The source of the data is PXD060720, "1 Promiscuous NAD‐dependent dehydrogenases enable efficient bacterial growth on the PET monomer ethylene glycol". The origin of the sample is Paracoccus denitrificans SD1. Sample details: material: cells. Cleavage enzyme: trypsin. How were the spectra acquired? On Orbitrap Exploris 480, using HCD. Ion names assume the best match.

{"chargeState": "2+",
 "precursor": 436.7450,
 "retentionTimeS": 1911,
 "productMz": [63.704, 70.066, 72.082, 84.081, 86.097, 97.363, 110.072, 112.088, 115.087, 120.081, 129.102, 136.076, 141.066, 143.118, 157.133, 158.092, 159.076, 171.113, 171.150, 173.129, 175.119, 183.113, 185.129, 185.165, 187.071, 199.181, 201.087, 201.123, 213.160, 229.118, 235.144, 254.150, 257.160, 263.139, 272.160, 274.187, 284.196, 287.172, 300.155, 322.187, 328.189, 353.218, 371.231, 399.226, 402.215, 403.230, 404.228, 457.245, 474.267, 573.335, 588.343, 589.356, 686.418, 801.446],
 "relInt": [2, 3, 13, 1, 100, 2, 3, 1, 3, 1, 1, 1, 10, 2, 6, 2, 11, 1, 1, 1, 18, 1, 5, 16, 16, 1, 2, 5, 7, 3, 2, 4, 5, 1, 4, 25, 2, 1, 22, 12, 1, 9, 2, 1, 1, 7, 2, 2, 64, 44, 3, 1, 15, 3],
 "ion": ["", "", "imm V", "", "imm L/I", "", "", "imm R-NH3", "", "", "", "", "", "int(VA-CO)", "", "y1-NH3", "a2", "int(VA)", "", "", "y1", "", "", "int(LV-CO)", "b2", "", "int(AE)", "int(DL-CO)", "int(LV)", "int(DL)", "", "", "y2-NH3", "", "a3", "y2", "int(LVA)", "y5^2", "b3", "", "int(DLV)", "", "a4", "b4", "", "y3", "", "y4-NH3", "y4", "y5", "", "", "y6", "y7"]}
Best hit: ADLVAEVR [99%]
Mods: none | Elemental formula: C37H65N11O13 | Theoretical neutral mass: 871.4763 Da | Share of listed intensity explained: 84% | Bond coverage: 7 of 7 | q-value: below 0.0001 | Source protein: Histidine--tRNA ligase (hisS, A1B3C5) | Residues: 483-490 | Residues the ladder does not order: none